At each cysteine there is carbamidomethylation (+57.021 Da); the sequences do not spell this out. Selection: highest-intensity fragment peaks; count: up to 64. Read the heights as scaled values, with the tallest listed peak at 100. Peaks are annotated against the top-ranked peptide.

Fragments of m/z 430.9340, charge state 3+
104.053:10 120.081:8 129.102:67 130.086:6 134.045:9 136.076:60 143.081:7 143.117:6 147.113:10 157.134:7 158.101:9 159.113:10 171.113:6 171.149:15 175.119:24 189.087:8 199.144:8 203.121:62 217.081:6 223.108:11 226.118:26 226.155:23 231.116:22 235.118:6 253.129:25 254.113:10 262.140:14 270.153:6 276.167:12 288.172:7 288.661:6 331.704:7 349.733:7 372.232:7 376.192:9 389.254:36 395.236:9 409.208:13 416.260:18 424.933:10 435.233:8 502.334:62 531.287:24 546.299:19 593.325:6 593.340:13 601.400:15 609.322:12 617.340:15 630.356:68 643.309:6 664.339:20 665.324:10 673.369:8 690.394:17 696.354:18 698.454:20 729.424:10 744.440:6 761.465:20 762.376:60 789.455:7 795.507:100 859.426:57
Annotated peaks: 136.076: b2++, 175.119: y1, 253.129: b2-H2O, 254.113: b2-NH3, 276.167: y2, 288.172: b5-H2O++, 288.661: b5-NH3++, 349.733: y6++, 389.254: y3, 395.236: b7++, 424.933: precursor-H2O+++, 502.334: y4, 593.340: b5, 601.400: y5, 673.369: b6-NH3, 690.394: b6, 698.454: y6, 761.465: a7, 789.455: b7, 795.507: y7
Top hit: (+27.99)-NKPKPPVIITR
Match probability: 75%
Alternatives: NK(+27.99)PKPPVIITR (5%)
The fragments leave the site open.
Measured neutral mass: 1289.780 Da

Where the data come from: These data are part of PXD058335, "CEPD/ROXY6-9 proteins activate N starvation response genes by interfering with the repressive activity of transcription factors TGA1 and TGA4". Sample origin: Arabidopsis thaliana. Conditions of this sample: strain: Col-0; material: root; treatment: biotin 150 µM, 1 h; extract: streptavidin pull-down of biotinylated proteins. Protease used: trypsin. Note that the instrument was Q Exactive HF. These are deconvoluted peaks, so an ion of higher charge, the precursor included, can appear at its 1+ m/z.